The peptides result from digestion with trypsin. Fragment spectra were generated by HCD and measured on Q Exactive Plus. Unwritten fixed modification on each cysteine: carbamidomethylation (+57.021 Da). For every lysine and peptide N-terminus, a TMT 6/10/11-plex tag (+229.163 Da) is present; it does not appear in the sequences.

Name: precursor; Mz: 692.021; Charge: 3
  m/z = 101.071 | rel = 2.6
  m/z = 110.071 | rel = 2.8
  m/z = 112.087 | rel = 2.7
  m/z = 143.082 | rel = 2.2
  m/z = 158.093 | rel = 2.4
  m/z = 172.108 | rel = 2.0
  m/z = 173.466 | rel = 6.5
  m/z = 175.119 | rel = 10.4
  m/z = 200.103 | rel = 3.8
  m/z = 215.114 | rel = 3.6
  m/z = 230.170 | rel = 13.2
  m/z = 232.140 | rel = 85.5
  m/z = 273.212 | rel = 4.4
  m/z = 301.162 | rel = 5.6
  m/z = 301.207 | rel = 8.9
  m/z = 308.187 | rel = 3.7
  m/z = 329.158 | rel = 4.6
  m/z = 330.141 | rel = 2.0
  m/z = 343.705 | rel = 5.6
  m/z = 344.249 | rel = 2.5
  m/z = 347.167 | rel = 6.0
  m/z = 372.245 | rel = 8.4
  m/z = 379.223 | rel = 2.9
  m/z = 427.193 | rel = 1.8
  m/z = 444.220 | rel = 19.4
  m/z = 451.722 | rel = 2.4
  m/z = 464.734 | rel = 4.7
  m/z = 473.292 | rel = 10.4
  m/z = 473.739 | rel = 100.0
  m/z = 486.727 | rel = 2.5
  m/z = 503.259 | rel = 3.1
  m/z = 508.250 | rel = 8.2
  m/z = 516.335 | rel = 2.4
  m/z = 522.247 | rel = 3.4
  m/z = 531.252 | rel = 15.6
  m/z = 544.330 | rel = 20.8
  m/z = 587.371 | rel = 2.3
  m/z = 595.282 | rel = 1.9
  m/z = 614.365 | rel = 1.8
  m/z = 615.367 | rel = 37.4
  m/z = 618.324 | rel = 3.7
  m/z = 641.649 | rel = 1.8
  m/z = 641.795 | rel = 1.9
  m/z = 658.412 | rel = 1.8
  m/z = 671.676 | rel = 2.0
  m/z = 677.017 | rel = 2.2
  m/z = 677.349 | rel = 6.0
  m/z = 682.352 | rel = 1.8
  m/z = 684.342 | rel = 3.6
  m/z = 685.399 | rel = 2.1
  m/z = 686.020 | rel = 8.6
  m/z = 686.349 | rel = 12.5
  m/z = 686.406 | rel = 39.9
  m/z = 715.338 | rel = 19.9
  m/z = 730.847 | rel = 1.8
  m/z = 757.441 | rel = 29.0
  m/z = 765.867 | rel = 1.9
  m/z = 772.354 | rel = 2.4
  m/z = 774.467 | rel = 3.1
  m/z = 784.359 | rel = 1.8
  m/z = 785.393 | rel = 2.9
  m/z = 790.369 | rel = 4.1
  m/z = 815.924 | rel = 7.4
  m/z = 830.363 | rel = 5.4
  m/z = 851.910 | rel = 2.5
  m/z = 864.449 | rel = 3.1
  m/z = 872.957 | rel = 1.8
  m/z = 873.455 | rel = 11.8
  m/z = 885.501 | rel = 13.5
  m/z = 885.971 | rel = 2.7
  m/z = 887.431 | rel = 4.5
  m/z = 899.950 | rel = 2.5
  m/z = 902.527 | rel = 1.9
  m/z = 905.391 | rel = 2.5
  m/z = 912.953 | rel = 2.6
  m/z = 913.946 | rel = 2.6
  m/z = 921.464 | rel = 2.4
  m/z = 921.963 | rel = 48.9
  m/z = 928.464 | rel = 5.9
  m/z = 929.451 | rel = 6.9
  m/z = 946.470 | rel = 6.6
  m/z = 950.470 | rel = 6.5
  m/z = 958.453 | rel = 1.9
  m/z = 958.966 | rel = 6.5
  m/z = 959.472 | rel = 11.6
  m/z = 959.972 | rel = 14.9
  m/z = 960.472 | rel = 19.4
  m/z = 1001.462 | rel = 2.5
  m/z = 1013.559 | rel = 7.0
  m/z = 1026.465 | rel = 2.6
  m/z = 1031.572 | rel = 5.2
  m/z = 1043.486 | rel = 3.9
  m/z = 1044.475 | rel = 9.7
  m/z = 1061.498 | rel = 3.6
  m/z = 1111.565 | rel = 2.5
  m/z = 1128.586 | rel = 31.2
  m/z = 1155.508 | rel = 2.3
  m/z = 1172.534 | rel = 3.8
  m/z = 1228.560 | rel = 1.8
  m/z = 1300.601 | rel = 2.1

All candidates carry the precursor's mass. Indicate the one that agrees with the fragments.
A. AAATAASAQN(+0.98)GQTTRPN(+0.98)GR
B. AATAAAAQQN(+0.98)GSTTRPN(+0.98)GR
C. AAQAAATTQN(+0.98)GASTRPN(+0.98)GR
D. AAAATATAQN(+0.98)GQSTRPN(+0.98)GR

Candidate B. b and y ions matched: 16 for A, 26 for B, 12 for C and 14 for D.

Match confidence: secure
Peak labels: 101.071: imm Q, 112.087: imm R-NH3, 143.082: int AA, 158.093: y1-NH3, 172.108: int AQ-CO, 175.119: y1, 200.103: int AQ, 215.114: y2-NH3, 230.170: cleaved tag, 232.140: y2, 273.212: a1, 301.207: b1, 329.158: y3-H2O, 330.141: y3-NH3, 344.249: a2, 347.167: y3, 372.245: b2, 427.193: y4-NH3, 444.220: y4, 464.734: y9-H2O 2+, 473.292: b3, 473.739: y9 2+, 516.335: a4, 522.247: y10-H2O 2+, 531.252: y10 2+, 544.330: b4, 587.371: a5, 595.282: y11 2+, 615.367: b5, 658.412: a6, 684.342: y6-NH3, 686.020: parent-H2O 3+, 686.349: parent-NH3 3+, 686.406: b6, 757.441: b7, 765.867: y15 2+, 785.393: y7-NH3, 815.924: b15 2+, 851.910: y17 2+, 864.449: b16 2+, 885.501: b8, 887.431: y18 2+, 912.953: b17-H2O 2+, 921.963: b17 2+, 928.464: y9-H2O, 929.451: y9-NH3, 946.470: y9, 950.470: b18 2+, 1013.559: b9, 1043.486: y10-H2O, 1044.475: y10-NH3, 1061.498: y10, 1111.565: b10-NH3, 1128.586: b10, 1172.534: y11-NH3, 1300.601: y12-NH3